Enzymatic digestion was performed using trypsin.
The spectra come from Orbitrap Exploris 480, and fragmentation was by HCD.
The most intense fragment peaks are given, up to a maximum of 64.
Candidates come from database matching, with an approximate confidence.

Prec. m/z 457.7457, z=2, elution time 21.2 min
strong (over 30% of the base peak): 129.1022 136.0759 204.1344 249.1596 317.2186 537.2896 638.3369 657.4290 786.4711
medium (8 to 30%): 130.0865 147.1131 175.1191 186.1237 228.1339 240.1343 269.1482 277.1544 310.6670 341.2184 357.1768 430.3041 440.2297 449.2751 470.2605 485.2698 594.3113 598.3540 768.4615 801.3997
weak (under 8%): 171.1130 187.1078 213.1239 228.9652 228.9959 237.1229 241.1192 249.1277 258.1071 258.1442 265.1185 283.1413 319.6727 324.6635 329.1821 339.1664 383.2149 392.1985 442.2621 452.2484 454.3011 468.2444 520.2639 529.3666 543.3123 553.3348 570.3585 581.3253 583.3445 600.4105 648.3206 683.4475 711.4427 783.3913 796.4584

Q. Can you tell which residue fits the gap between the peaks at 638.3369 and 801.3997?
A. They sit 163.0628 apart, and that matches tyrosine (Y) (residue mass 163.0633).

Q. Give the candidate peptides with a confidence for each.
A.
  IYTPGHAR - confident

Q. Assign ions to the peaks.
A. 175.1191 = y1; 383.2149 = y3; 537.2896 = y5; 269.1482 = y5++; 638.3369 = y6; 319.6727 = y6++; 801.3997 = y7; 277.1544 = b2; 520.2639 = y5-NH3; 310.6670 = y6-H2O++; 783.3913 = y7-H2O; 392.1985 = y7-H2O++; 249.1596 = a2; 136.0759 = immonium Y